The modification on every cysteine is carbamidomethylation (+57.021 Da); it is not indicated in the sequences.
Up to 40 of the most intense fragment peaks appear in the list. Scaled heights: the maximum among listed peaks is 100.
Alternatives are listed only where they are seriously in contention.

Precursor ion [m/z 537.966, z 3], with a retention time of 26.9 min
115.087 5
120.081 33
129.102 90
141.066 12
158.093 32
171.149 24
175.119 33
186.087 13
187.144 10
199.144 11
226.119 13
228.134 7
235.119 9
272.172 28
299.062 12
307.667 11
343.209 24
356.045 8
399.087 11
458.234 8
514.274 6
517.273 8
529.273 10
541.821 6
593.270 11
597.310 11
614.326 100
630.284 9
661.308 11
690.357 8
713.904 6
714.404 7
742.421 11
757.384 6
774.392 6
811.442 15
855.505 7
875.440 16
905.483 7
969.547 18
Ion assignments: a2 (158.093) | y1 (175.119) | b2 (186.087) | y5++ (307.667) | y4 (517.273) | y9++ (541.821) | y5 (614.326) | y12++ (713.904) | y12++ 13C (714.404) | y6 (742.421) | b7 (757.384) | y7 (855.505) | y8 (969.547)
Shortlist:
* NATDKINIKPQVDR, probability 99%
Mods: none
Elemental formula: C68H118N22O23
Theoretical neutral mass: 1610.8740 Da
Backbone bonds with an ion: 8 of 13
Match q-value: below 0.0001
Protein match: adenosylhomocysteinase (ahcy, A0A8C4ESD6)
Location: 322-335
Protein's organism: Dicentrarchus labrax
Measured neutral mass: 1610.876 Da
Residues whose order the peaks leave open: N1-A2, T3-K5, Q11-D13

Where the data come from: Derived from Dicentrarchus labrax. Recorded for this sample: material: liver; time: 85 days of feeding. Digestion of the proteins employed trypsin. For these measurements the instrument was Q Exactive.